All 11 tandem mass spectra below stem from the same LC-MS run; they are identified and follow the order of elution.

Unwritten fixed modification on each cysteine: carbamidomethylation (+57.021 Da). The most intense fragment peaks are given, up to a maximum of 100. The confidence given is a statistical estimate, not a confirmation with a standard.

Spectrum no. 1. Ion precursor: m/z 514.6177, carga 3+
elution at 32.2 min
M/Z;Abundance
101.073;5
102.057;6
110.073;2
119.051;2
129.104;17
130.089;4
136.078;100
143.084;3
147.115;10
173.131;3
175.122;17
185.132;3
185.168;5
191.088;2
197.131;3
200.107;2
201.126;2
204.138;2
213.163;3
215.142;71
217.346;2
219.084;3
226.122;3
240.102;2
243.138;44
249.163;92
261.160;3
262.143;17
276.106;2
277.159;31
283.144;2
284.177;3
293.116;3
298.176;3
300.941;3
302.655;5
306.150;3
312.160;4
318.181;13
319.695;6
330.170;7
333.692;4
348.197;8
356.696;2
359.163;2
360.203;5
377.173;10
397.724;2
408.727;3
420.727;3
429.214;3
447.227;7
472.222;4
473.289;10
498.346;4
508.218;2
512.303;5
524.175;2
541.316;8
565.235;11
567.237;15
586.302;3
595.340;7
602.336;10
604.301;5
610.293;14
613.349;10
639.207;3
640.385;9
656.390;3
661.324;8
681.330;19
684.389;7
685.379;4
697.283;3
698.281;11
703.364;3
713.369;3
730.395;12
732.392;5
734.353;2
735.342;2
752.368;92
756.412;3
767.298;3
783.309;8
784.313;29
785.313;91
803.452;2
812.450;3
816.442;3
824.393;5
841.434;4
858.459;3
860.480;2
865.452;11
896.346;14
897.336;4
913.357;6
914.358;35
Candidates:
* RLNAGTAQQELNAR	strong
Modifications: none | Elemental formula: C62H108N24O22 | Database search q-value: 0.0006 | Observed mass: 1540.831 Da
Labelled peaks:
mz,ion
101.073,immonium Q
102.057,immonium E
175.122,y1
298.176,b6-H2O++
333.692,b7-H2O++
356.696,y6-H2O++
360.203,y3
397.724,b8-H2O++
420.727,y7-H2O++
473.289,y4
512.303,b5
595.340,b6-H2O
602.336,y5
613.349,b6
656.390,a7
684.389,b7
713.369,y6-NH3
730.395,y6
812.450,b8
841.434,y7-NH3
858.459,y7
Probably co-isolated: YLAAYEGNK, 2+, precursor 514.76. Ions: y1 147.115, y2 261.160, b2 277.159, y3 318.181, b3 348.197, y4 447.227, y5 610.293, y6 681.330, y7 752.368, y8 865.452

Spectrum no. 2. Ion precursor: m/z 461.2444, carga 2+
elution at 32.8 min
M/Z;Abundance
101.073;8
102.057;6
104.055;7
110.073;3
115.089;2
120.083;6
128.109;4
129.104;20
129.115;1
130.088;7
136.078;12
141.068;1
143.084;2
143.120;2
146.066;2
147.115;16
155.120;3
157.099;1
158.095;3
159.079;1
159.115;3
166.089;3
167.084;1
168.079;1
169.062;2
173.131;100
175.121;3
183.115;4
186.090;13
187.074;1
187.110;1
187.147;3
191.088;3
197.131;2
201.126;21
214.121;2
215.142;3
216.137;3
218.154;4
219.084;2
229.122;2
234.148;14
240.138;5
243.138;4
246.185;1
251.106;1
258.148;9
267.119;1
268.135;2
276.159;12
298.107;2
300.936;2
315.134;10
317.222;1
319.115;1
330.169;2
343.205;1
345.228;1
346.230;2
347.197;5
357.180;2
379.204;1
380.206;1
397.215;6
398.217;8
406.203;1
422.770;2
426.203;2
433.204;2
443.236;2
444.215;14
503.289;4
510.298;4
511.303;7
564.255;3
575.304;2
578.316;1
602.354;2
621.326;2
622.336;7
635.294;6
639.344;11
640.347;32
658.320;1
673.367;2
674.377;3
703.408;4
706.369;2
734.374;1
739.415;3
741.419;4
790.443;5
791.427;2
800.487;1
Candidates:
* MSTVGEGLK	strong
Modifications: none | Elemental formula: C38H68N10O14S | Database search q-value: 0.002 | Observed mass: 920.474 Da
Labelled peaks:
mz,ion
102.057,immonium E
104.055,immonium M
129.104,y1-H2O
130.088,y1-NH3
147.115,y1
191.088,a2
219.084,b2
243.138,y5-H2O++
317.222,y3
343.205,y7-H2O++
503.289,y5
602.354,y6
703.408,y7
790.443,y8

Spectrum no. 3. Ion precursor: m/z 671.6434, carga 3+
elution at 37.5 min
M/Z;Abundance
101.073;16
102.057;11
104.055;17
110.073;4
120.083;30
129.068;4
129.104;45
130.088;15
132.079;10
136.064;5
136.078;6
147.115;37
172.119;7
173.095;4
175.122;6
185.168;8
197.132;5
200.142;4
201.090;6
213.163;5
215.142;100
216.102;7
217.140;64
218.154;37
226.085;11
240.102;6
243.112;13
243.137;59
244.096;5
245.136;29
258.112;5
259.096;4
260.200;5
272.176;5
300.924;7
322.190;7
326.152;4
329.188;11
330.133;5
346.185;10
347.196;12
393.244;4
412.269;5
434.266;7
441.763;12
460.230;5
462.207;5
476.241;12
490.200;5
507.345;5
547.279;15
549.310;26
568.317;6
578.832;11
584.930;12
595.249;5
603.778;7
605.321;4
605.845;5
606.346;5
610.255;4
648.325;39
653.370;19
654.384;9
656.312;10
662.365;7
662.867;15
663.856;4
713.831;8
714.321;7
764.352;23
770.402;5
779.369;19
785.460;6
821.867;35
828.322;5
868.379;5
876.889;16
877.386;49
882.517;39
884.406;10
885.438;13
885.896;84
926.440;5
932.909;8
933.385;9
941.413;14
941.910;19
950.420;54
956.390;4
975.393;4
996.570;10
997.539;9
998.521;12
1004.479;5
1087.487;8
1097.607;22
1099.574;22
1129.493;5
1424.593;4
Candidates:
* IEQDTDRDNFMTAEEAK	very strong
Modifications: none | Elemental formula: C82H129N23O34S | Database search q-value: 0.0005 | Protein: ATP-dependent Clp protease proteolytic subunit (clpP, A0A1D2LGV8) | Observed mass: 2011.908 Da
Labelled peaks:
mz,ion
101.073,immonium Q
102.057,immonium E
104.055,immonium M
120.083,immonium F
129.104,y1-H2O
130.088,y1-NH3
147.115,y1
173.095,int(TA)
200.142,y2-H2O
201.090,int(AE)
215.142,a2
216.102,int(QD-CO)
218.154,y2
240.102,int(EQ-H2O)
243.137,b2
244.096,int(QD)
258.112,int(EQ)
259.096,int(EE)
329.188,y3-H2O
330.133,int(AEE)
347.196,y3
476.241,y4
547.279,y5
648.325,y6
656.312,y11++
713.831,y12++
764.352,y13++
779.369,y7
821.867,y14++
876.889,y15-H2O++
877.386,y15-NH3++
885.896,y15++
926.440,y8
941.413,y16-H2O++
941.910,y16-NH3++
950.420,y16++
1087.487,b9

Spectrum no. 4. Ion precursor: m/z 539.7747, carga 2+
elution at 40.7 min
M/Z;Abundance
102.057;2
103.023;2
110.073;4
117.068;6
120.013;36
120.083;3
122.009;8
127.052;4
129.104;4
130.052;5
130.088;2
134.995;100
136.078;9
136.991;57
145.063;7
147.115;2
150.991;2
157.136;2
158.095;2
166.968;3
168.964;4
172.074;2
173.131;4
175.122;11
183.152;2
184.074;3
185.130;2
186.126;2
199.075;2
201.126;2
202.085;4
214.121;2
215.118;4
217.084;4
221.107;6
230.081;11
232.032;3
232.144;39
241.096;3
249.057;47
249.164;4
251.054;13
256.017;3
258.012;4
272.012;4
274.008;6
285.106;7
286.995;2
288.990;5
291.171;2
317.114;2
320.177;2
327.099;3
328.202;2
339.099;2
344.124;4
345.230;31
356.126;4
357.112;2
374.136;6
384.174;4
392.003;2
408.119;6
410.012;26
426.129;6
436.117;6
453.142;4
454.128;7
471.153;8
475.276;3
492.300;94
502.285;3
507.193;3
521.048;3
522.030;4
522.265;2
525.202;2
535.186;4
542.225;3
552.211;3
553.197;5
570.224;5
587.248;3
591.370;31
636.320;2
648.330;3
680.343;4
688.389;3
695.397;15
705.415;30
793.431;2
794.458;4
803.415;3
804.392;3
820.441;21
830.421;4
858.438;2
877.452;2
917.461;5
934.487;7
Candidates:
* GSNDNVFLGR	very strong
Modifications: none | Elemental formula: C45H71N15O16 | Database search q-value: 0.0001 | Protein: ATP-dependent zinc metalloprotease FtsH (ftsH, A0A1D2KGM4) | Observed mass: 1077.535 Da
Labelled peaks:
mz,ion
117.068,a2
120.083,immonium F
127.052,b2-H2O
145.063,b2
158.095,y1-NH3
175.122,y1
215.118,y2-NH3
232.144,y2
241.096,b3-H2O
317.114,int(SND)
328.202,y3-NH3
344.124,int(NDN)
345.230,y3
356.126,b4-H2O
357.112,b4-NH3
374.136,b4
471.153,b5-NH3
475.276,y4-NH3
492.300,y4
570.224,b6-NH3
587.248,b6
591.370,y5
688.389,y6-NH3
705.415,y6
803.415,y7-NH3
820.441,y7
917.461,y8-NH3
934.487,y8

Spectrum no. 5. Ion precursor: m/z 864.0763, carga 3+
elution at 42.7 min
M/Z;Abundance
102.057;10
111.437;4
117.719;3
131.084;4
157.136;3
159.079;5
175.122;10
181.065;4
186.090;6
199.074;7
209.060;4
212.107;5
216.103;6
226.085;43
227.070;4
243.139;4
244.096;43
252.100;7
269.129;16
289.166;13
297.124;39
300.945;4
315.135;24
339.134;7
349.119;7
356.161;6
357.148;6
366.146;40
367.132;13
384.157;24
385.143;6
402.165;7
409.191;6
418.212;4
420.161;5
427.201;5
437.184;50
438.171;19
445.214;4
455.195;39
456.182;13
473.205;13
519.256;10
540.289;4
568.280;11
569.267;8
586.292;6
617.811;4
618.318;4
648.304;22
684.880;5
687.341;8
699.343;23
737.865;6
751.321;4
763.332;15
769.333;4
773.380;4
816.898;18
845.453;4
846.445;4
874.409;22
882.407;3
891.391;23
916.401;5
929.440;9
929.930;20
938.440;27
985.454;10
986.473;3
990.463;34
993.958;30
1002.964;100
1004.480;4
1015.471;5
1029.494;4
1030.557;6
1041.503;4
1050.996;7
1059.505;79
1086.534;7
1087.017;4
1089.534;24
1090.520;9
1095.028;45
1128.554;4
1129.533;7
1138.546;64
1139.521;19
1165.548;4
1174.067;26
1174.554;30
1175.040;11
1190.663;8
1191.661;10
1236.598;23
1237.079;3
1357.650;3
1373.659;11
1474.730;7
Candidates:
* ENASAIEQDSATHFVVQDETENR	very strong
Modifications: none | Elemental formula: C106H164N32O44 | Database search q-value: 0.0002 | Protein: Putative hemin transport system permease protein HrtB (BTBSAS_10223, A0A1D2KZ04) | Observed mass: 2589.207 Da
Labelled peaks:
mz,ion
102.057,a1
131.084,int(AS-CO)
159.079,int(AS)
175.122,y1
186.090,int(NA)
216.103,a2
226.085,b2-H2O
227.070,b2-NH3
243.139,int(IE)
244.096,b2
289.166,y2
297.124,b3-H2O
315.135,b3
384.157,b4-H2O
385.143,b4-NH3
402.165,b4
418.212,y3
455.195,b5-H2O
456.182,b5-NH3
473.205,b5
519.256,y4
568.280,b6-H2O
569.267,b6-NH3
586.292,b6
648.304,y5
687.341,y11++
737.865,y12++
763.332,y6
773.380,y13++
816.898,y14++
874.409,y15++
891.391,y7
929.440,y16-H2O++
929.930,y16-NH3++
938.440,y16++
990.463,y8
993.958,y17-H2O++
1002.964,y17++
1050.996,y18-NH3++
1059.505,y18++
1089.534,y9
1095.028,y19++
1129.533,y20-H2O++
1138.546,y20++
1165.548,y21-NH3++
1174.067,y21++
1236.598,y10
1373.659,y11

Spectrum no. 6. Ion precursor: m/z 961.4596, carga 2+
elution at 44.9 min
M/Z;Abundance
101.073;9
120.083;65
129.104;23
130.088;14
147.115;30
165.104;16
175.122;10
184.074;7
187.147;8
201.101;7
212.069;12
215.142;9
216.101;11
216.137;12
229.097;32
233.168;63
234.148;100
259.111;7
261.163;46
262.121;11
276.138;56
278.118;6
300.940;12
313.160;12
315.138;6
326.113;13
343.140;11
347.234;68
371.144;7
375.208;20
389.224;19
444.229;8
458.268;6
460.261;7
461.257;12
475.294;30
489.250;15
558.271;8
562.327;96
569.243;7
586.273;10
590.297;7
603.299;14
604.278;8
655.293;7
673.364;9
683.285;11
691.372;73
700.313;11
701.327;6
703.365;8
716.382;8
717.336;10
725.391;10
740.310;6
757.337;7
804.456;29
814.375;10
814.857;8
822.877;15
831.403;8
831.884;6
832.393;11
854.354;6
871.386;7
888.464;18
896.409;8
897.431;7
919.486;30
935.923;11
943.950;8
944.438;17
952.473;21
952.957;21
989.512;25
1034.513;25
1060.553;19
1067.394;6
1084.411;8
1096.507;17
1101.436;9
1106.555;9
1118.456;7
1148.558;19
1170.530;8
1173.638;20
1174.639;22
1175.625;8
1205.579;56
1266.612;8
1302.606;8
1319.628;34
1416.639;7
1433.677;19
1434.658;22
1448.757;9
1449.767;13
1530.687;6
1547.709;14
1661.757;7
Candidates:
* LFNNNNGNDDIESQLSK	very strong
Modifications: none | Elemental formula: C79H124N24O32 | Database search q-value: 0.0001 | Protein: Isoprenyl transferase (CNY62_12635, A0A1D2LV28) | Observed mass: 1920.905 Da
Labelled peaks:
mz,ion
101.073,immonium Q
120.083,immonium F
129.104,y1-H2O
130.088,y1-NH3
147.115,y1
201.101,int(NN-CO)
216.101,int(SQ)
216.137,y2-H2O
229.097,int(NN)
233.168,a2
234.148,y2
261.163,b2
262.121,int(FN)
343.140,int(NNN)
347.234,y3
375.208,b3
458.268,y4-NH3
461.257,a4
475.294,y4
489.250,b4
562.327,y5
586.273,b5-NH3
603.299,b5
673.364,y6-H2O
691.372,y6
700.313,b6-NH3
717.336,b6
757.337,b7-NH3
804.456,y7
822.877,y15-NH3++
871.386,b8-NH3
896.409,y16-NH3++
919.486,y8
952.957,precursor-NH3++
1034.513,y9
1101.436,b10-NH3
1118.456,b10
1148.558,y10
1205.579,y11
1302.606,y12-NH3
1319.628,y12
1416.639,y13-NH3
1433.677,y13
1530.687,y14-NH3
1547.709,y14
1661.757,y15

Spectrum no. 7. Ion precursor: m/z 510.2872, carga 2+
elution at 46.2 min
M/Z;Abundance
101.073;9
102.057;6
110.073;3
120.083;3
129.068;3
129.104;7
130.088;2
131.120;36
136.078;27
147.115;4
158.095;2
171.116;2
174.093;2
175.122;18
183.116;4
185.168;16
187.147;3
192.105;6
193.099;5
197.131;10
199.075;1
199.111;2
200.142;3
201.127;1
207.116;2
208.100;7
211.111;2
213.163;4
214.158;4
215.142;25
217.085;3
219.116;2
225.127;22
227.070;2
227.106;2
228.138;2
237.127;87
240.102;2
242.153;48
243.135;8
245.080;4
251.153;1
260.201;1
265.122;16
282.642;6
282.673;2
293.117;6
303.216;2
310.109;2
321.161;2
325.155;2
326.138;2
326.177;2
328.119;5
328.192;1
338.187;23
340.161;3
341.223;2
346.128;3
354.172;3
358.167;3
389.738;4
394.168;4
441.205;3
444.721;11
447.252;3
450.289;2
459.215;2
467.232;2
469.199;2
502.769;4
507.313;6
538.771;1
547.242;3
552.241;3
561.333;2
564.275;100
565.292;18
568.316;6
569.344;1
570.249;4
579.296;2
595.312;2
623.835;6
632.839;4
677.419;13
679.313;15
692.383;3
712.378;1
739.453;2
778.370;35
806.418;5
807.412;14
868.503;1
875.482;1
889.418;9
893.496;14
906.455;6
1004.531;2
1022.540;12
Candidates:
* LVDIQFER	strong
Modifications: none | Elemental formula: C46H74N12O14 | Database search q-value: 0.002 | Protein: UvrABC system protein B (uvrB, A0A1D2LJC5) | Observed mass: 1018.560 Da
Labelled peaks:
mz,ion
101.073,immonium Q
102.057,immonium E
120.083,immonium F
158.095,y1-NH3
175.122,y1
185.168,a2
213.163,b2
328.192,b3
579.296,y4
692.383,y5
807.412,y6
Probably co-isolated: TYELEDTIGGFKR, 3+, precursor 510.27. Ions: b2 265.122, y2 303.216, b3 394.168, y3 450.289, y4 507.313, y6 677.419, y8 893.496, y9 1022.540

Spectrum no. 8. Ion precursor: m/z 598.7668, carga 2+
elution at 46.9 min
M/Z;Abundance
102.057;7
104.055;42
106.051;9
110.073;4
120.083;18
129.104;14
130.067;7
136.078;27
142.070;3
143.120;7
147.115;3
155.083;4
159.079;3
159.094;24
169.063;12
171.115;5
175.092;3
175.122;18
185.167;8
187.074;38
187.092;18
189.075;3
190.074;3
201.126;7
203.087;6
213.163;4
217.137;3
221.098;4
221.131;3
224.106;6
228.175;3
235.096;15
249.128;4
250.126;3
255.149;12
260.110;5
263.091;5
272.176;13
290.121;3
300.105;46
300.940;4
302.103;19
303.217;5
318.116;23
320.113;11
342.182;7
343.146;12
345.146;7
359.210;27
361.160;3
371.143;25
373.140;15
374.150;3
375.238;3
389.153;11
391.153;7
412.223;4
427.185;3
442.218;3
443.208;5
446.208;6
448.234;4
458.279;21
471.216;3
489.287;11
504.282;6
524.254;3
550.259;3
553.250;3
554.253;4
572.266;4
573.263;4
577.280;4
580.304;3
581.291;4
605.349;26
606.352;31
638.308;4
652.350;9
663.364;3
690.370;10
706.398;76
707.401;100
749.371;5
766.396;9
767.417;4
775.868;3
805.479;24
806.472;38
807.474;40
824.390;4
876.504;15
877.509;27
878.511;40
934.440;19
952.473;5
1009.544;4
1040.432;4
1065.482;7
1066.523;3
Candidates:
* MMEDLEWSR	strong
Modifications: none | Elemental formula: C50H77N13O17S2 | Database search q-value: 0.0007 | Observed mass: 1195.519 Da
Labelled peaks:
mz,ion
102.057,immonium E
104.055,immonium M
159.094,immonium W
175.122,y1
235.096,a2
263.091,b2
448.234,y3
577.280,y4
690.370,y5
934.440,y7
1065.482,y8
Probably co-isolated: EGMAVTFVSPR, 2+, precursor 597.31. Ions: b2 187.074, y2 272.176, b3 318.116, y3 359.210, b4 389.153, y4 458.279, y5 605.349, y6 706.398, y8 876.504

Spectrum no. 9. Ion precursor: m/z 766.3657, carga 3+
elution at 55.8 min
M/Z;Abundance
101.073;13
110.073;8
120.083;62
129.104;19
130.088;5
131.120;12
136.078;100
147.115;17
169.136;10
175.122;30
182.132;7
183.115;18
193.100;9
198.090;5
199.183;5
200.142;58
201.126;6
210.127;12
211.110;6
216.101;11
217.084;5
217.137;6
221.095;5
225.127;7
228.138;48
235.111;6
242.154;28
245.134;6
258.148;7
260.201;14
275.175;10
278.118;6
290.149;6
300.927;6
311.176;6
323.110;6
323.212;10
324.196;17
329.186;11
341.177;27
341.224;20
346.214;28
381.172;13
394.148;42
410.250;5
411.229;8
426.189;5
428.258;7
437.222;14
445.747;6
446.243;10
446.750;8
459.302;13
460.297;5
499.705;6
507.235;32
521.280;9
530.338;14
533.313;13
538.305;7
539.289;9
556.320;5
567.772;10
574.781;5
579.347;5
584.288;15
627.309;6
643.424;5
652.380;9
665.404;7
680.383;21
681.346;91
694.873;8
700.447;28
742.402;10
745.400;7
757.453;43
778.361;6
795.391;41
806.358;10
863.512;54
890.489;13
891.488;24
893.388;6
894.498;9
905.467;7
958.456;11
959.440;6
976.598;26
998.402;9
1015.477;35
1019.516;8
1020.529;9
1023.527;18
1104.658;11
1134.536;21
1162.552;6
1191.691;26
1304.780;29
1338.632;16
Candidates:
* LQVTHYYNDFGYNPFFDR via the M+1 peak	strong
Modifications: none | Elemental formula: C109H142N26O30 | Observed mass: 2296.075 Da (M+1 peak)
Labelled peaks:
mz,ion
101.073,immonium Q
110.073,immonium H
120.083,immonium F
136.078,immonium Y
175.122,y1
225.127,b2-NH3
242.154,b2
290.149,y2
311.176,int(QVT-H2O)
323.212,b3-H2O
324.196,b3-NH3
329.186,int(QVT)
341.177,y5++
341.224,b3
437.222,y3
507.235,int(PFFD)
567.772,b9++
584.288,y4
681.346,y5
742.402,b6
778.361,y6-NH3
795.391,y6
905.467,b7
958.456,y7
1015.477,y8
1019.516,b8
1134.536,b9
1162.552,y9
1338.632,b11
Probably co-isolated: QVLSQIYGLAIAQK, 2+, precursor 766.46. Ions: y1 147.115, b2 228.138, y2 275.175, y3 346.214, b4 428.258, y4 459.302, y5 530.338, b5 556.320, y6 643.424, y7 700.447, y8 863.512, y9 976.598, y10 1104.658, y11 1191.691, y12 1304.780

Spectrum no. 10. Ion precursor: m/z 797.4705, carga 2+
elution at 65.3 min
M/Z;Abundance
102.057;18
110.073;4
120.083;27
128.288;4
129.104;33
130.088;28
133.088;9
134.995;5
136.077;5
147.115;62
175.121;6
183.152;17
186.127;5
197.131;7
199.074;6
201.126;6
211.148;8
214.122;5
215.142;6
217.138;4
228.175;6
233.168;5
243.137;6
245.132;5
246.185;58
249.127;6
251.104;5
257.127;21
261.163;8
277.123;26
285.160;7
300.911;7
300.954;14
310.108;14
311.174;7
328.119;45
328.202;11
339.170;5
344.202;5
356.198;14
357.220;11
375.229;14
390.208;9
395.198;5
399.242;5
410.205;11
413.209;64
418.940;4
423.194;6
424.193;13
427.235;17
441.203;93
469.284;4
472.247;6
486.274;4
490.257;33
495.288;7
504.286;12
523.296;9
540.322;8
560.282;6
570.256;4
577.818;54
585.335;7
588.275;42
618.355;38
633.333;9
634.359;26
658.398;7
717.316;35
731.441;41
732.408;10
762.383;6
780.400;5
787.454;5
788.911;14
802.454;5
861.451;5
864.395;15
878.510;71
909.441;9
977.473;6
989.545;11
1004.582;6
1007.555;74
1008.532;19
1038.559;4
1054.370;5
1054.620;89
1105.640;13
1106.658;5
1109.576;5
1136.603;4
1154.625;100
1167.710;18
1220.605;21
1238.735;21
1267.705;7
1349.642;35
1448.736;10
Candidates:
* AANVALPVAALLWER	very strong
Modifications: none | Elemental formula: C74H120N20O19 | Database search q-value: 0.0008 | Protein: Single-stranded-DNA-specific exonuclease RecJ (recJ, A0A291KE20) | Observed mass: 1592.926 Da
Labelled peaks:
mz,ion
102.057,immonium E
175.121,y1
257.127,b3
328.202,a4
339.170,b4-NH3
356.198,b4
399.242,a5
410.205,b5-NH3
427.235,b5
523.296,b6-NH3
540.322,b6
787.454,y6
878.510,b10
1054.620,y9
1167.710,y10
1238.735,y11

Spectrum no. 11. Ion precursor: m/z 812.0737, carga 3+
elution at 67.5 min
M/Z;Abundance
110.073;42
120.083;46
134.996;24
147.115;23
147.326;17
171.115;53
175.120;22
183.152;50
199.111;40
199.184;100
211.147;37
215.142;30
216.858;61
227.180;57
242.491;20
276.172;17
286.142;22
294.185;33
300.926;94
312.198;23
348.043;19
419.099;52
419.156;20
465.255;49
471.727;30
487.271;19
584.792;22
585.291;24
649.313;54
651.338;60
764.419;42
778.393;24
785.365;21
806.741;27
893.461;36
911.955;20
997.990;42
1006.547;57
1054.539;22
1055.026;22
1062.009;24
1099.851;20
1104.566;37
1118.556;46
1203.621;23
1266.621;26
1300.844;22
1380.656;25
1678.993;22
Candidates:
* TPLEYAEHINEMLEIWGNFK	very strong
Modifications: none | Elemental formula: C112H164N26O33S | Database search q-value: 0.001 | Protein: Polyketide cyclase (CNY62_03600, A0A291BWF3) | Observed mass: 2433.199 Da
Labelled peaks:
mz,ion
110.073,immonium H
120.083,immonium F
147.115,y1
171.115,a2
199.111,b2
276.172,y2-H2O
294.185,y2
312.198,b3
465.255,y4
584.792,b10++
585.291,b10++ 13C
649.313,b11++
651.338,y5
764.419,y6
778.393,y19+++
893.461,y7
1006.547,y8
1054.539,b9
1062.009,y17++
1118.556,y18++
1266.621,y10

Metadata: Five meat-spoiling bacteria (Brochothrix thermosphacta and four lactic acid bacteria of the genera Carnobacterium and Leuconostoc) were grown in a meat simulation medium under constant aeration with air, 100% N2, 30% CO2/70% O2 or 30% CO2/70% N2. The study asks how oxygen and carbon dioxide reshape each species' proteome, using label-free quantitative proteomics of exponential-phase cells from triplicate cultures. Sample details: material: bacterial cells; medium: meat simulation medium; time: exponential growth phase. enzyme=trypsin. Measured on Q Exactive HF-X (HCD).